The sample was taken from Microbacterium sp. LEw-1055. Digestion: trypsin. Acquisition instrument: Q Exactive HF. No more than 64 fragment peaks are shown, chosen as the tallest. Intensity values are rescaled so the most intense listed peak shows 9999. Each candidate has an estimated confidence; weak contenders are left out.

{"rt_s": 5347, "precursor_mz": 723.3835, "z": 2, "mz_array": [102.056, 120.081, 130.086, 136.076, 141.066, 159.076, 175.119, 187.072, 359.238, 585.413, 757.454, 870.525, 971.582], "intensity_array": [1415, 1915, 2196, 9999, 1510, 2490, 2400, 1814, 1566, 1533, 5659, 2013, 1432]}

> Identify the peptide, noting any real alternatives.
GESGSGTLGDILALR
Conf.: secure

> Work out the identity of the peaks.
immonium E 102.056 | a2 159.076 | y1 175.119 | b2 187.072 | y3 359.238 | y5 585.413 | y7 757.454 | y8 870.525 | y9 971.582

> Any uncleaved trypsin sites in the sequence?
No missed sites.

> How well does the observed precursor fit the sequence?
The mass error is +0.2 ppm, as the calculated m/z is 723.3834.

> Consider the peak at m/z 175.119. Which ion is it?
m/z 175.119 is y1: the last residue (R), charge 1+.